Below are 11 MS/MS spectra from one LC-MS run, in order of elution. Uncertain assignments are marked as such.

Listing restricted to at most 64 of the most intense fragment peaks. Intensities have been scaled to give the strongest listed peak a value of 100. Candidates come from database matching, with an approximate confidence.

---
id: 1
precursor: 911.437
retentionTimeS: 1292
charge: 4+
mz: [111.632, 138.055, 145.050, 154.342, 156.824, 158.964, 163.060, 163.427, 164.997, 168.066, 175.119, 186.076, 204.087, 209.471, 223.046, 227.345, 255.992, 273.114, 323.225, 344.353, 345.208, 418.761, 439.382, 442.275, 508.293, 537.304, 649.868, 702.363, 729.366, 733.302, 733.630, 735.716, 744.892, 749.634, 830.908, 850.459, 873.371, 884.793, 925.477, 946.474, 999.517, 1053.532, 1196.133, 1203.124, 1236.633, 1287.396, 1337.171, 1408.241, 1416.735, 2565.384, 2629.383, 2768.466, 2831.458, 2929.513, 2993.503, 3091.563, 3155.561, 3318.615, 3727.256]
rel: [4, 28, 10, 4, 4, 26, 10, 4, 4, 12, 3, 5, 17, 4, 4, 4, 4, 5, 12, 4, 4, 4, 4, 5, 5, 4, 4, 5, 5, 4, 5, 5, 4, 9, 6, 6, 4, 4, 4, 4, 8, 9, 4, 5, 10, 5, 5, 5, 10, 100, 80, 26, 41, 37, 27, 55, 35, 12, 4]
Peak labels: nothing assigned
Candidates: no confident match

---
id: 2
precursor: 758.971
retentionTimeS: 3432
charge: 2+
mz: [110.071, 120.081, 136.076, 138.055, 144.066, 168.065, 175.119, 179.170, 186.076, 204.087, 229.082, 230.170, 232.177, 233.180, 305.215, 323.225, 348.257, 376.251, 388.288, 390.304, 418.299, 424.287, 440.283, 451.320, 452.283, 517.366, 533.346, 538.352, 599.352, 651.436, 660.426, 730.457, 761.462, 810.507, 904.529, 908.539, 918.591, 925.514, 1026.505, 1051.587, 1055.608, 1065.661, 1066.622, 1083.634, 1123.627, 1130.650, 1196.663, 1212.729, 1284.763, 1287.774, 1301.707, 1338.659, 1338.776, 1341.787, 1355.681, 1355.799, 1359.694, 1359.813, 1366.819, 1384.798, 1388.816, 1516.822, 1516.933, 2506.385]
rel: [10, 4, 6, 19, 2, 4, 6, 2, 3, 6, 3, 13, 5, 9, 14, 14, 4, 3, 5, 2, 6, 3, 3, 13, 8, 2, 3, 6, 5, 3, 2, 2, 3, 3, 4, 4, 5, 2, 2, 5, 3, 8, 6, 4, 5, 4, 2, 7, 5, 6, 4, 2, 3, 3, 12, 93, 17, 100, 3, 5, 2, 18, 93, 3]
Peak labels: nothing assigned
Candidates: none found

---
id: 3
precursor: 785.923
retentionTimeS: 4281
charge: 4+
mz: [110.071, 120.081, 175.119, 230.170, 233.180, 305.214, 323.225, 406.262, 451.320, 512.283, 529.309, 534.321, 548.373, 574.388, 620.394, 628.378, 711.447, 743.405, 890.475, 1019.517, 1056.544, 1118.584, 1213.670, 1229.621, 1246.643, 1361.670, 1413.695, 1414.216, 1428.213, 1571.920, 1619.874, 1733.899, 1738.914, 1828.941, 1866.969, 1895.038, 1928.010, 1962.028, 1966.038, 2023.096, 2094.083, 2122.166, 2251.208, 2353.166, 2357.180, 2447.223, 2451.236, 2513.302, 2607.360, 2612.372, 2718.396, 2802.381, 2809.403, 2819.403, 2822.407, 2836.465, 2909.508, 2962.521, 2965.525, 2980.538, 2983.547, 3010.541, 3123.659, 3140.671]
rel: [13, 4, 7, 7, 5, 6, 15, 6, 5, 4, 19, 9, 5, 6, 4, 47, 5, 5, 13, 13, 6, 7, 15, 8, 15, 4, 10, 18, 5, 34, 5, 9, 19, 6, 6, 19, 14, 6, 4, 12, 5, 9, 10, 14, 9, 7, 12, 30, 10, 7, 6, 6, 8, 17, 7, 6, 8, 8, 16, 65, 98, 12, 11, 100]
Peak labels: nothing assigned
Candidates: no peptide assigned

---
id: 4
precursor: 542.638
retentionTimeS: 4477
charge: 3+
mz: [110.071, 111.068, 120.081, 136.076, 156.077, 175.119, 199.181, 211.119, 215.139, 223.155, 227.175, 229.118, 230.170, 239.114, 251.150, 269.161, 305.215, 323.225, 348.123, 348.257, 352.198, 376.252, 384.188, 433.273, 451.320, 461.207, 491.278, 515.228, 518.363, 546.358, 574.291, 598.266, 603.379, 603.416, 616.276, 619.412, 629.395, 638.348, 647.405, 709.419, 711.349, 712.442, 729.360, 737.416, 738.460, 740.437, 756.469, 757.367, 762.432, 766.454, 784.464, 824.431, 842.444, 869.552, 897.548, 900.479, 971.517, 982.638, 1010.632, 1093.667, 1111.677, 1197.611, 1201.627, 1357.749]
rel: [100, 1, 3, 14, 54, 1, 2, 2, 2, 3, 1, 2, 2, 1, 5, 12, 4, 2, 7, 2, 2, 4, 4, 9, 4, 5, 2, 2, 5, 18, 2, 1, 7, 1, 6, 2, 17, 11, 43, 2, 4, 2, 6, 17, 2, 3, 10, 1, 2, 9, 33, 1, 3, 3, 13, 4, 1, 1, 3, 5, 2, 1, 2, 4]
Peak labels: nothing assigned
Candidates: no reliable match

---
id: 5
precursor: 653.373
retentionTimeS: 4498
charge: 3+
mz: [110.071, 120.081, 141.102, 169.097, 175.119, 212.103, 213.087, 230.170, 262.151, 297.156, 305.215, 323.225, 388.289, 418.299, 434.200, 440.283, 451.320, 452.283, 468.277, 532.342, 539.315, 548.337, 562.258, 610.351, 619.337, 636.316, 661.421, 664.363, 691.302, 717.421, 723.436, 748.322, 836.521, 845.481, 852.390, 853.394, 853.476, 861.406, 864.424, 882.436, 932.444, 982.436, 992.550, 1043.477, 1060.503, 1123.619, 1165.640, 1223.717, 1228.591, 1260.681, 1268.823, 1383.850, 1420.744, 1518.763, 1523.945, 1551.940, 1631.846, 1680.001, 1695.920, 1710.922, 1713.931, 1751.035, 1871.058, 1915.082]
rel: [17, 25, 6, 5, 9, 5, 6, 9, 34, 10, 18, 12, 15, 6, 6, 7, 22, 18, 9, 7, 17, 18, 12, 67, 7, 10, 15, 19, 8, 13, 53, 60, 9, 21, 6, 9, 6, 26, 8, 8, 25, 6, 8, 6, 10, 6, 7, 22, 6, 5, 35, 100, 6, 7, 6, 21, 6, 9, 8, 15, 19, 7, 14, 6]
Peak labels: y1 +K[TMTpro] 451.320, y4 +ELC[Carbamidomethyl] 853.476, b1 +[TMTpro]-L 418.299, b2 +N 532.342, b4 +QG 717.421, b5 +Q 845.481, b6 +F 992.550, immonium F 120.081, intact tag 305.215
Candidates:
  [TMTpro]-LNQGQFIELC[Carbamidomethyl]K[TMTpro], 0.85
PTMs: a TMTpro tag on the N-terminus, carbamidomethylation on C10 and a TMTpro tag on K11
Molecular formula: C75[13C]14H146N18[15N]4O24S
Calculated mass: 1957.0952 Da

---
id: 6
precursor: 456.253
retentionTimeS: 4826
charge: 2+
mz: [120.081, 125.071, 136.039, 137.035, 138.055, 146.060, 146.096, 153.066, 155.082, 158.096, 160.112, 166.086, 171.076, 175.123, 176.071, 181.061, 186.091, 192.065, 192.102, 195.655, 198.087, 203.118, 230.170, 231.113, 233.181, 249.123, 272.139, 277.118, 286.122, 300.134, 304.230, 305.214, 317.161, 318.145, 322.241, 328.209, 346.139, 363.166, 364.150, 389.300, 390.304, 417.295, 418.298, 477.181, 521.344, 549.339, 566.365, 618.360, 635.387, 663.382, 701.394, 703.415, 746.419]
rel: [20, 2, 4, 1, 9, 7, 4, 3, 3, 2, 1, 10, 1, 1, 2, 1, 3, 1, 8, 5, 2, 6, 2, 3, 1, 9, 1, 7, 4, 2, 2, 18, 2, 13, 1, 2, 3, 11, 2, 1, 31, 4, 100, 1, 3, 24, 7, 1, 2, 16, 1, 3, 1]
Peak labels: nothing assigned
Candidates: no peptide assigned

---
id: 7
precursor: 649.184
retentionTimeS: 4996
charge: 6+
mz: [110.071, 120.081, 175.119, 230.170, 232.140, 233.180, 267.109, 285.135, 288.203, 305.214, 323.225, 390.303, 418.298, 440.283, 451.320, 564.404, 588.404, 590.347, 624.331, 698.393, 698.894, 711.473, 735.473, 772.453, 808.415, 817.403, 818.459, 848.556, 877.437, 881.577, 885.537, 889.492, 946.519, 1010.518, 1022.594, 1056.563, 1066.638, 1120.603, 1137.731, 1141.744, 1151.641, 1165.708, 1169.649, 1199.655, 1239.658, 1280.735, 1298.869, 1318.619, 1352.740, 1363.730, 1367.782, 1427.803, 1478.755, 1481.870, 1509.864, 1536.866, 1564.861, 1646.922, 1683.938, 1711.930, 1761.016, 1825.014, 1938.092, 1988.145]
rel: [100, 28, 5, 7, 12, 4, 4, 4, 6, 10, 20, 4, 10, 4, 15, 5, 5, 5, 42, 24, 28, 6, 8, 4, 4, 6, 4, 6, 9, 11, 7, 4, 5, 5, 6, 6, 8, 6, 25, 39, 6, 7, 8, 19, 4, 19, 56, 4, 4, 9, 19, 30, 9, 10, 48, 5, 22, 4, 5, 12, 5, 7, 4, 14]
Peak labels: nothing assigned
Candidates: no reliable match

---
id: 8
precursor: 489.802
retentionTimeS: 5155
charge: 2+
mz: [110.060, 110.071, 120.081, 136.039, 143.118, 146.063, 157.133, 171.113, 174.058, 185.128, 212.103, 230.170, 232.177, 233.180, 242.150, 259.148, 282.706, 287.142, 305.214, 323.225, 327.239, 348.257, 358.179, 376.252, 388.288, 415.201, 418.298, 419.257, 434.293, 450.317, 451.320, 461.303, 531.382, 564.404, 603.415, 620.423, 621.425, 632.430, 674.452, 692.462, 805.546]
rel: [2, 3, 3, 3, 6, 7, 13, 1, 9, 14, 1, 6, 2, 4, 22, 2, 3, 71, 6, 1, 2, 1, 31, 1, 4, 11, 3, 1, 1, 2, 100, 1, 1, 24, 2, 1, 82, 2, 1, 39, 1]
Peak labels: nothing assigned
Candidates: no confident match

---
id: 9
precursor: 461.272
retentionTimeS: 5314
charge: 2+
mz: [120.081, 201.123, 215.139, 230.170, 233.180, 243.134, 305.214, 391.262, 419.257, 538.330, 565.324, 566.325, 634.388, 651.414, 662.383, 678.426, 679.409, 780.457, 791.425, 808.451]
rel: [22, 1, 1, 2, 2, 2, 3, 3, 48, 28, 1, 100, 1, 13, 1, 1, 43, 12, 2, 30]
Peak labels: nothing assigned
Candidates: unassigned

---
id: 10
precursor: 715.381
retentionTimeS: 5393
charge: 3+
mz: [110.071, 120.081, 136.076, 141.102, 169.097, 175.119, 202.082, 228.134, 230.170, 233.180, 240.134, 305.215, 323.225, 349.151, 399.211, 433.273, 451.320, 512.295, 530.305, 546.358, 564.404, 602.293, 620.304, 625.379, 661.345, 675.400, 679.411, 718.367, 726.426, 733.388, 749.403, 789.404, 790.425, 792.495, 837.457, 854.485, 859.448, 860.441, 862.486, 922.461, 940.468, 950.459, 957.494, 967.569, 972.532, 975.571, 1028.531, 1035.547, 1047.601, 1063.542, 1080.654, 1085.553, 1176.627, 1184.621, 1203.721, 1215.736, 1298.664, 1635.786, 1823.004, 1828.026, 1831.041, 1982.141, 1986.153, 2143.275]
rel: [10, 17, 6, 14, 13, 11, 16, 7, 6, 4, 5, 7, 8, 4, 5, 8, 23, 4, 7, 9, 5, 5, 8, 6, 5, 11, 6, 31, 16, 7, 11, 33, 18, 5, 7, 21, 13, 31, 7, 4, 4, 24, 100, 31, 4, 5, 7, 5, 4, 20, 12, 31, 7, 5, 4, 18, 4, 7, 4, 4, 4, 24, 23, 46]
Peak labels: nothing assigned
Candidates: none found
A peptide near this m/z would explain some peaks: [TMTpro]-QLEDC[Carbamidomethyl]LILQTLLHSR [z=3] - y1 175.119, y3 399.211, y4 512.295, b2 546.358, y5 625.379, b3 675.400, y6 726.426, b4 790.425, y7 854.485, b5 950.459, y8 967.569, b6 1063.542, y9 1080.654, b7 1176.627

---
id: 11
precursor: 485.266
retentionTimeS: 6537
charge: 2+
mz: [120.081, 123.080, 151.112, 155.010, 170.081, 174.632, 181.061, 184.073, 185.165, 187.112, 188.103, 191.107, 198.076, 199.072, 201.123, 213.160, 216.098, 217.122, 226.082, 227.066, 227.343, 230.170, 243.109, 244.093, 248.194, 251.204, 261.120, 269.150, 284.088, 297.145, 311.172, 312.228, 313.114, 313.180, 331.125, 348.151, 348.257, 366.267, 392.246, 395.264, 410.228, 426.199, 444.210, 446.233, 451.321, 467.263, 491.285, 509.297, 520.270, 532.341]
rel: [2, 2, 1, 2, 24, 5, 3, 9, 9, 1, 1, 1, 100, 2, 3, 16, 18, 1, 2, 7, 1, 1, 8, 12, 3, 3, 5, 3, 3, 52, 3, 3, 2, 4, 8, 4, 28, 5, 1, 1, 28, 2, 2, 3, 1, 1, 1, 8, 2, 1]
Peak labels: nothing assigned
Candidates: no reliable match

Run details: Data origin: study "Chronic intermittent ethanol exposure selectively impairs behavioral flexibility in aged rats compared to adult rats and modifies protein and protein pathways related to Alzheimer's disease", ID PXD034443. The sample was taken from Rattus norvegicus. Sample conditions: material: hippocampus; time: aged (70 weeks old at start); tmt mix: ethanol gavage and water gavage rats; fraction: 10. Proteins were proteolysed with trypsin. These spectra were measured on Q Exactive HF.